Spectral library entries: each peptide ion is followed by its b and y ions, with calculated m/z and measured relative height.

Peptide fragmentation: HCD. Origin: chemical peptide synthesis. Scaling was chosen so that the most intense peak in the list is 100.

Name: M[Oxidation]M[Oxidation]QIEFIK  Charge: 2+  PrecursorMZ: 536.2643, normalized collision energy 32
147.113 100 y1
260.197 43 y2
295.078 46 b2
389.229 1 y6²⁺
407.265 47 y3
423.137 26 b3
462.747 16 y7²⁺
536.308 40 y4
649.392 71 y5
665.263 23 b5
777.451 47 y6
812.332 11 b6
924.486 10 y7

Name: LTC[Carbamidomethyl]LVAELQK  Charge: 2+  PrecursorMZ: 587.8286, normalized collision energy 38
147.113 31 y1
215.139 43 b2
275.171 51 y2
375.170 47 b3
388.255 69 y3
480.763 2 y8²⁺
488.254 4 b4
517.298 36 y4
531.287 1 y9²⁺
588.335 100 y5
658.359 3 b6
687.404 90 y6
787.402 2 b7
800.488 45 y7
960.518 25 y8
1061.566 7 y9

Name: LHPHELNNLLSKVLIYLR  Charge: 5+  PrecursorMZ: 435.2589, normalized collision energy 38
175.119 70 y1
243.134 3 b6³⁺
243.135 3 b4²⁺
251.150 100 b2
288.203 50 y2
307.656 12 b5²⁺
421.219 22 b7²⁺
451.266 84 y3
478.241 33 b8²⁺
485.262 5 b4
564.350 31 y4
614.305 16 b5
677.434 72 y5
727.389 10 b6
776.503 60 y6
841.432 14 b7
904.598 5 y7
955.474 11 b8
991.630 3 y8

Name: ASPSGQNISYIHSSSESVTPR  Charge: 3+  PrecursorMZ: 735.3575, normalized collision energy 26
159.076 30 b2
175.119 6 y1
272.172 6 y2
343.161 6 b4
373.219 9 y3
472.288 5 y4
543.762 44 y10²⁺
559.320 10 y5
671.823 6 b13²⁺
681.836 21 y12²⁺
715.339 7 b14²⁺
725.352 68 y13²⁺
775.394 13 y7
823.376 12 b16²⁺
838.916 51 y15²⁺
862.427 29 y8
902.945 24 y16²⁺
916.427 8 b18²⁺
931.456 78 y17²⁺
949.458 44 y9
966.950 11 b19²⁺
974.972 86 y18²⁺
1015.477 7 b20²⁺
1023.498 100 y19²⁺
1086.517 23 y10
1449.697 7 y13

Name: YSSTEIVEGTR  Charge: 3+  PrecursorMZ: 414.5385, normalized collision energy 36
175.119 48 y1
251.103 33 b2
333.188 65 y3
462.231 100 y4
561.299 26 y5
568.225 6 b5

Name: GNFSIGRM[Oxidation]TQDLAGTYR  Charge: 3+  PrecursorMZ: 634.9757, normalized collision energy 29
172.072 45 b2
175.119 10 y1
319.140 17 b3
338.182 3 y2
406.172 10 b4
439.230 4 y3
440.211 1 b8²⁺
462.233 1 y8²⁺
490.735 1 b9²⁺
496.251 59 y4
519.256 3 b5
554.764 2 b10²⁺
567.289 81 y5
612.277 8 b11²⁺
664.325 7 y11²⁺
668.819 2 b12²⁺
680.373 35 y6
692.836 100 y12²⁺
704.338 2 b13²⁺
732.379 3 b7
749.378 62 y13²⁺
792.894 100 y14²⁺
795.400 44 y7
866.428 35 y15²⁺
879.414 3 b8
923.449 9 y16²⁺
923.458 9 y8
980.462 3 b9
1024.506 4 y9
1108.520 2 b10
1171.541 2 y10
1223.547 4 b11

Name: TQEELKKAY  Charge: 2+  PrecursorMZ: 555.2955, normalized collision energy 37
182.081 70 y1
230.114 100 b2
253.118 15 y2
359.156 11 b3
381.213 35 y3
429.240 9 b7²⁺
509.308 19 y4
622.392 20 y5
751.435 20 y6
880.477 41 y7

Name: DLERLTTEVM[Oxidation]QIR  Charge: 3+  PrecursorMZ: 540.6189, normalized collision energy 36
175.119 46 y1
229.118 26 b2
257.635 6 b4²⁺
282.152 10 y4²⁺
288.203 26 y2
331.686 10 y5²⁺
364.701 5 b6²⁺
416.262 72 y3
514.262 42 b4
563.297 100 y4
627.346 25 b5
631.848 7 y10²⁺
662.365 49 y5
696.369 32 y11²⁺
728.394 41 b6
791.408 19 y6
829.441 36 b7
892.456 14 y7
958.484 86 b8
993.503 2 y8
1057.552 9 b9
1204.588 2 b10

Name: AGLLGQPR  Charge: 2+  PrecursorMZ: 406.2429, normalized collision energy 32
129.066 3 b2
175.119 8 y1
242.150 23 b3
272.172 14 y2
285.672 2 y5²⁺
355.234 1 b4
400.230 5 y3
412.255 1 b5
457.252 100 y4
570.336 67 y5
683.420 5 y6
740.441 5 y7